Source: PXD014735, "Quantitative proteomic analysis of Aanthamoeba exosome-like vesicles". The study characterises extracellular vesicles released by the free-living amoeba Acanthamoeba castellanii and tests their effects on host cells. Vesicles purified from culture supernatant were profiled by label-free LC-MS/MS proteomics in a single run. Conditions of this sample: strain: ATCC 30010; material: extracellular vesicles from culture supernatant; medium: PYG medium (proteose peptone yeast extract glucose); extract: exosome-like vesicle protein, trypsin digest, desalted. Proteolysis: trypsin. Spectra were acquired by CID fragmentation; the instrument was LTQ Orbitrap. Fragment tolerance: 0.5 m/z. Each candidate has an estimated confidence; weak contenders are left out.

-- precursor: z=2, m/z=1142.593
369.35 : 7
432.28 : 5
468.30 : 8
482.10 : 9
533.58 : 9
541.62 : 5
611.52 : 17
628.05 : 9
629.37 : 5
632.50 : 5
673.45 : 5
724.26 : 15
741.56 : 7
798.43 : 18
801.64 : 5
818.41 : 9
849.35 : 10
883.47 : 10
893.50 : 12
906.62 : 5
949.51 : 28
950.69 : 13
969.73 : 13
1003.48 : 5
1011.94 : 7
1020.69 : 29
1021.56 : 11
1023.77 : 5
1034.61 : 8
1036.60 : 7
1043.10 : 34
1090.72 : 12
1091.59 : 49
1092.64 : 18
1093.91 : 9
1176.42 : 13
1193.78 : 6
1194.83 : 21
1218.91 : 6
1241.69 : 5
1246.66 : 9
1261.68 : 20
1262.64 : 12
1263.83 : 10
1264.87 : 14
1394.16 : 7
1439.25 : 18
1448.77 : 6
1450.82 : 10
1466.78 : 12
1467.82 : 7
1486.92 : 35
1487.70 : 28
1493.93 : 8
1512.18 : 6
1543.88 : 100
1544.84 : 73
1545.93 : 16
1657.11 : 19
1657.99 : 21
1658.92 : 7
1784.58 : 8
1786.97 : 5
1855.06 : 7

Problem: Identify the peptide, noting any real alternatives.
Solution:
1. TVWLQLGPQGIAAMDAVTGEVK, 0.90

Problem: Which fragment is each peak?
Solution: 432.28: y4, 533.58: y5, 632.50: y6, 818.41: y8, 949.51: y9, 1020.69: y10, 1091.59: y11, 1261.68: y13, 1486.92: y15, 1543.88: y16, 1657.11: y17, 741.56: b6, 798.43: b7, 1023.77: b9, 1193.78: b11, 1264.87: b12, 1466.78: b14, 801.64: y8-NH3, 1003.48: y10-NH3, 369.35: b3-H2O, 611.52: b5-NH3, 1246.66: b12-H2O, 1448.77: b14-H2O, 950.69: y9 isotope, 1021.56: y10 isotope, 1092.64: y11 isotope, 1262.64: y13 isotope, 1467.82: b14 isotope, 1544.84: y16 isotope, 1657.99: y17 isotope